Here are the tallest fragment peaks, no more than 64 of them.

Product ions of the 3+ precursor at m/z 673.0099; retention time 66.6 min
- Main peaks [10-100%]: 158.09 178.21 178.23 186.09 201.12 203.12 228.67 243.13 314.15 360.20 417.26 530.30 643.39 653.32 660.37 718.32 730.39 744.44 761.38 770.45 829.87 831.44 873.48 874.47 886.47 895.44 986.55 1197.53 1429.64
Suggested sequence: NAQLDC(cam)SK(gg)LETLGIGQR
Est. probability: 99%
Other candidates: n/a
Formula: C82H141N27O30S
Calculated mass: 2016.0058 Da
Precursor mass error: +1.0 ppm
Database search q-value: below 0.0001
Source protein: Methionine adenosyltransferase 2 subunit beta (MAT2B, Q9NZL9)
Neutral mass: 2016.008 Da
Residues the ladder does not order: N1-A2, L4-K8, G13-I14, G15-R17
Labelled peaks:
a2 158.09
b2 186.09
internal-LE 243.13
b3 314.15
y3 360.20
y5 530.30
y6 643.39
y7 744.44
y8 873.48
y9 986.55

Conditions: The material is from Homo sapiens. Recorded for this sample: strain: HEK293T; material: cells; genotype: mysterin ATPase mutant (K2426A/K2775A) overexpression; extract: K-ε-GG ubiquitin remnant peptide enrichment. Digestion protease: trypsin. MS instrument: Orbitrap Fusion Lumos | fragmentation: HCD.